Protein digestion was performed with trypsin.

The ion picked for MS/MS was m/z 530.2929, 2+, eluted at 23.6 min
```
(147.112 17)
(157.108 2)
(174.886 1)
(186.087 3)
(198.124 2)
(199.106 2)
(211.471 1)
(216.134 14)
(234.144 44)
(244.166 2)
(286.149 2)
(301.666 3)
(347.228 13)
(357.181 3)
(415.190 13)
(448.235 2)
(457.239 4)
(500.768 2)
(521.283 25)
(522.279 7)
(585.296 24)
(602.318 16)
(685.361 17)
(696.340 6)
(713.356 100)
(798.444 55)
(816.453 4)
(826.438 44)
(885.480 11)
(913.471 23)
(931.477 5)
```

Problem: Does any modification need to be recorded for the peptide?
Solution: No, nothing to report.

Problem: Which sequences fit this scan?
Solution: REELGQLSK [confident, 99%]

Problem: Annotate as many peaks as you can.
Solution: y1+ (147.112), y2+ (234.144), y3+ (347.228), b2+ (286.149), b3+ (415.190), b5+ (585.296), b6+ (713.356), b6++ (357.181), b7+ (826.438), b8+ (913.471), b8++ (457.239), y2-H2O+ (216.134), b8-H2O++ (448.235), a6+ (685.361), a7+ (798.444), a8+ (885.480), p-H2O++ (521.283), internal GQ (186.087)

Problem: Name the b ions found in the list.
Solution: b2, b3, b5, b6, b7 and b8.

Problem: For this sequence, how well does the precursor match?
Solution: Calculation gives m/z 530.2933, hence an error of -0.7 ppm.

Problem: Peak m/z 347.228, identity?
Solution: m/z 347.228 = y3+; the last 3 residues (LSK), charge 1+.

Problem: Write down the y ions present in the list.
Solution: y1, y2 and y3.